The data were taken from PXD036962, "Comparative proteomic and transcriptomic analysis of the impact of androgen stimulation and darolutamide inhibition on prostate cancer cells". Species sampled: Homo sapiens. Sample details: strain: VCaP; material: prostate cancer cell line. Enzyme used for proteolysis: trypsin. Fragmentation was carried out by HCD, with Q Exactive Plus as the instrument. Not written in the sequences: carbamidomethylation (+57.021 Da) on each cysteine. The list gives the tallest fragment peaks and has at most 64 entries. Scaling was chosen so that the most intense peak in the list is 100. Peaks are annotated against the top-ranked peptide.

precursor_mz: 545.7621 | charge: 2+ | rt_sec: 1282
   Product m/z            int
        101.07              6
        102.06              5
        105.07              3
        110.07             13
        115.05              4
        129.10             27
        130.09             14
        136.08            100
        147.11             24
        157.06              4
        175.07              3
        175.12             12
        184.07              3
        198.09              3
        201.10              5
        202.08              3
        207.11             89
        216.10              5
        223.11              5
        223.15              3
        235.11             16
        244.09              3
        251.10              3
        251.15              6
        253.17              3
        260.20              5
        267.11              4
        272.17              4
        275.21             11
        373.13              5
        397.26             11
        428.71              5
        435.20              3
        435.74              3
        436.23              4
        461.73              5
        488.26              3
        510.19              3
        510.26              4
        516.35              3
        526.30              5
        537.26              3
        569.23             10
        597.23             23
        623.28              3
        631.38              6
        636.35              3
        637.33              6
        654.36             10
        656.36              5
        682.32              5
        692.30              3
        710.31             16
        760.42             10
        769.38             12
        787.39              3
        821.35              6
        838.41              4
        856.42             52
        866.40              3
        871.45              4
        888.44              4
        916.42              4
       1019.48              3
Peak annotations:
m/z 147.11: y1 +K
m/z 260.20: y2 +I
m/z 397.26: y3 +H
m/z 526.30: y4 +E
m/z 654.36: y5 +Q
m/z 769.38: y6 +D
m/z 856.42: y7 +S
m/z 428.71: y7++
m/z 1019.48: y8 +Y
m/z 235.11: b2 +AY
m/z 129.10: y1-H2O
m/z 130.09: y1-NH3
m/z 636.35: y5-H2O
m/z 637.33: y5-NH3
m/z 838.41: y7-H2O
m/z 207.11: a2
m/z 216.10: int. DQ-CO
m/z 223.11: int. YS-CO
m/z 223.15: int. HI-CO
m/z 244.09: int. DQ
m/z 251.10: int. YS
m/z 251.15: int. HI
m/z 267.11: int. EH
m/z 373.13: int. DQE
m/z 510.19: int. DQEH
m/z 101.07: imm(Q)
m/z 102.06: imm(E)
m/z 110.07: imm(H)
m/z 136.08: imm(Y)
Proposed sequence: AYSDQEHIK
Certainty: near certain
Chemical formula: C47H71N13O17
Calculated mass: 1089.5091 Da
Protein match: Chromodomain-helicase-DNA-binding protein 2 (CHD2, O14647)
Location: 1519-1527
Species: Homo sapiens
Observed mass: 1089.510 Da